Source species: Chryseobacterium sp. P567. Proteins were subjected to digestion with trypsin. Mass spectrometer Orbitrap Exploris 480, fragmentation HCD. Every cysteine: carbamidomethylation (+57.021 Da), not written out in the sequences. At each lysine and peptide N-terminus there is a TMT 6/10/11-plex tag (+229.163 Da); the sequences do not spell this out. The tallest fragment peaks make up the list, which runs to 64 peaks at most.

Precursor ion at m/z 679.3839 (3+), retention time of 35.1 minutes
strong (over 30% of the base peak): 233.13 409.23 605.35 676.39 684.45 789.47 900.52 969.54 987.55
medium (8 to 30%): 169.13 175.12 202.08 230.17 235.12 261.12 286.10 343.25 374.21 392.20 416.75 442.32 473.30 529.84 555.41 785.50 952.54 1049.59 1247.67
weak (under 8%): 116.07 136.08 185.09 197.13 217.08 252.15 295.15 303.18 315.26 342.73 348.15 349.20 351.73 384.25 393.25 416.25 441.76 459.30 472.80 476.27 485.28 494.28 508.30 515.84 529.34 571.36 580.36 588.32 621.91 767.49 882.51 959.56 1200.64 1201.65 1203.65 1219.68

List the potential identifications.
IVLETDSPYLAPVPHR
Reliability: 99%

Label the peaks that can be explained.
{"136.08": "imm Y", "169.13": "internal PV-CO", "175.12": "y1", "185.09": "internal SP", "197.13": "internal PV", "217.08": "internal TD", "230.17": "whole tag", "233.13": "internal PY-CO", "235.12": "internal PH", "261.12": "internal PY", "295.15": "y2-NH3", "303.18": "y5²⁺", "315.26": "a1", "343.25": "b1", "348.15": "internal SPY", "374.21": "internal PYL", "392.20": "y3-NH3", "409.23": "y3", "442.32": "b2", "508.30": "y4", "555.41": "b3", "588.32": "y5-NH3", "605.35": "y5", "676.39": "y6", "684.45": "b4", "767.49": "b5-H2O", "785.50": "b5", "789.47": "y7", "882.51": "b6-H2O", "900.52": "b6", "952.54": "y8", "959.56": "a7", "969.54": "b7-H2O", "987.55": "b7", "1049.59": "y9", "1219.68": "a9", "1247.67": "b9"}

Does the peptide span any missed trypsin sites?
No site was missed.

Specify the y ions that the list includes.
y1, y3, y4, y5, y6, y7, y8 and y9.